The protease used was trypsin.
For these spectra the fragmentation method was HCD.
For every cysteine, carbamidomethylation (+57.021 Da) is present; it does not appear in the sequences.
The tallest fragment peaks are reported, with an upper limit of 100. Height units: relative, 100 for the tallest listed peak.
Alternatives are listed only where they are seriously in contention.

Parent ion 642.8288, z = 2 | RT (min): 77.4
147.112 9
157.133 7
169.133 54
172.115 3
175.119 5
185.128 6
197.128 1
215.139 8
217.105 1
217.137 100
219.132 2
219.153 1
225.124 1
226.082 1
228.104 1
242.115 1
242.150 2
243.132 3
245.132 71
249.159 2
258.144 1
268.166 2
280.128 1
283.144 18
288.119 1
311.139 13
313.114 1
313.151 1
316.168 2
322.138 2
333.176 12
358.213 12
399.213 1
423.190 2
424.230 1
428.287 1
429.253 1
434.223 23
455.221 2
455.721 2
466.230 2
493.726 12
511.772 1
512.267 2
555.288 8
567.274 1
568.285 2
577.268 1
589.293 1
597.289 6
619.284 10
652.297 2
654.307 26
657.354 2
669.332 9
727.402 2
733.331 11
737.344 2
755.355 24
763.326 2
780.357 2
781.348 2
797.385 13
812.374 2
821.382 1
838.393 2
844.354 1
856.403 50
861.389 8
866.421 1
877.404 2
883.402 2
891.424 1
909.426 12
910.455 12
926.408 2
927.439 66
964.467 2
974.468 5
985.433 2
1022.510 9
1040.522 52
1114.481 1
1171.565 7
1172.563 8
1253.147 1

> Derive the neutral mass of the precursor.
It comes to 1283.643 Da, via (m/z − 1.00728) × 2.

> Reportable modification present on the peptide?
No reportable modification.

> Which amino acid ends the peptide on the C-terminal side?
Residue: lysine (K).

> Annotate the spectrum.
147.112 y1; 333.176 y3; 434.223 y4; 597.289 y5; 654.307 y6; 755.355 y7; 856.403 y8; 927.439 y9; 1040.522 y10; 1171.565 y11; 245.132 b2; 358.213 b3; 429.253 b4; 258.144 y2-H2O; 737.344 y7-H2O; 838.393 y8-H2O; 909.426 y9-H2O; 455.221 y9-H2O(2+); 1022.510 y10-H2O; 217.137 a2; 157.133 internal IA-CO; 185.128 internal IA; 288.119 internal TGE; 316.168 internal MIA; 322.138 internal TGY; 1172.563 y11 isotope

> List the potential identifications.
IMIATTGYTGEK, probability 99%

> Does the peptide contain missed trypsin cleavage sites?
Missed cleavages: none.

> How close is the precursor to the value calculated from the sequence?
The error is -0.1 ppm, given a calculated m/z of 642.8288.

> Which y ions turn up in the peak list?
y1, y3, y4, y5, y6, y7, y8, y9, y10 and y11.